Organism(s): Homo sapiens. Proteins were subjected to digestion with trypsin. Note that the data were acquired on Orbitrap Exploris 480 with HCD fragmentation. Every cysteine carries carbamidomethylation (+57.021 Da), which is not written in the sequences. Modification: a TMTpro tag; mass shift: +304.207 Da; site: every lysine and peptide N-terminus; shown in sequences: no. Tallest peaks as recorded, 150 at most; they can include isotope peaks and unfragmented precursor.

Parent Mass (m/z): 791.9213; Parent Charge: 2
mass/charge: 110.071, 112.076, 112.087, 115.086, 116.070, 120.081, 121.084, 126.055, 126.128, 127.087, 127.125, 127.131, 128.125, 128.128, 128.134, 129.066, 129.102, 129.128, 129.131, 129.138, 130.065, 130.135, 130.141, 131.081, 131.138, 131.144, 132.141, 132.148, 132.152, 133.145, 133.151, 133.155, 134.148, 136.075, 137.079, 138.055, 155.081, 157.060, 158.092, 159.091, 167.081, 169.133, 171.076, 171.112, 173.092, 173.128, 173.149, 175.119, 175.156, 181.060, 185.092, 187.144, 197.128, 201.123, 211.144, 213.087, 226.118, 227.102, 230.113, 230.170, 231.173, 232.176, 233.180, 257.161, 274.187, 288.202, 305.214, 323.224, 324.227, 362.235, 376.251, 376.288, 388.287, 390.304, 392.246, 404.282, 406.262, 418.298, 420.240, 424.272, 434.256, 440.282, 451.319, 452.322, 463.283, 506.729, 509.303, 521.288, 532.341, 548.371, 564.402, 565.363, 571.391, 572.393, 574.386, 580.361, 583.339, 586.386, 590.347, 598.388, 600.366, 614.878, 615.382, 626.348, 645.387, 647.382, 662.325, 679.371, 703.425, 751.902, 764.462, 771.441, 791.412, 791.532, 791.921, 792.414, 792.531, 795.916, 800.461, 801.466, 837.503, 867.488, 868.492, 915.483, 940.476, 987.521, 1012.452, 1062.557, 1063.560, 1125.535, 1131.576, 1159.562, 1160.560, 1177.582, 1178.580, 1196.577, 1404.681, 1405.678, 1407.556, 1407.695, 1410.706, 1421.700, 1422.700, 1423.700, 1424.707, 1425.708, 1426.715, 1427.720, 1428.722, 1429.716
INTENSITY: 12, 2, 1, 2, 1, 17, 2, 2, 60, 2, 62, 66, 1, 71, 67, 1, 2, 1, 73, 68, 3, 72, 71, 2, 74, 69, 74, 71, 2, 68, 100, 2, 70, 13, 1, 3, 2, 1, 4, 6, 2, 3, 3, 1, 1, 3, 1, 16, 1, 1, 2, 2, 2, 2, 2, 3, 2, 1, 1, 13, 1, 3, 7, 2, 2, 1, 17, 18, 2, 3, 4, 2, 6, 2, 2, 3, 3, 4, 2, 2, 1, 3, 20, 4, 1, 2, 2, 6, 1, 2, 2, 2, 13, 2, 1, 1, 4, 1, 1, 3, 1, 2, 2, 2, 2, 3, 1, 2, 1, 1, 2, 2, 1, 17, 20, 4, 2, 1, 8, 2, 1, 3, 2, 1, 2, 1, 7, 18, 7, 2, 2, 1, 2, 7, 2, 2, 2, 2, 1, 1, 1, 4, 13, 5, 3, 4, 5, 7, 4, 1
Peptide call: TN(deam)FDNDIALVR
Estimated probability: 99%
PTMs: deamidation on N2; Precursor error: -2.7 ppm; Matched intensity: 80%; Bonds covered: 9 of 10; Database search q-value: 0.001; Source protein: Complement C1s subcomponent (C1S, P09871)
Peak annotations:
- tag reporter, 133.15
- tag reporter, 132.14
- tag reporter, 131.14
- tag reporter, 129.13
- tag reporter, 130.14
- tag reporter, 128.13
- tag reporter, 130.14
- tag reporter, 132.15
- tag reporter, 134.15
- tag reporter, 131.14
- tag reporter, 129.14
- tag reporter, 133.15
- tag reporter, 128.13
- tag reporter, 127.13
- tag reporter, 127.13
- tag reporter, 126.13
- precursor^2, 791.92
- y9, 1062.56
- tag ion, 305.21
- imm F, 120.08
- y1, 175.12
- y5, 571.39
- y7, 800.46
- y9 M+1, 1063.56
- y10, 1177.58
- b6, 1012.45
- b2, 521.29
- y1-NH3, 158.09
- b1, 406.26
- y5 M+1, 572.39
- b8, 1196.58
- y10 M+1, 1178.58
- y10-NH3, 1160.56
- y2, 274.19
- y7 M+1, 801.47
- tag reporter, 133.16
- b7, 1125.54
- imm F M+1, 121.08
- y2-NH3, 257.16
- tag reporter, 132.15
- y8, 915.48
- y10-H2O, 1159.56
- imm R-NH3, 112.09
- tag reporter, 129.13
- tag reporter, 128.13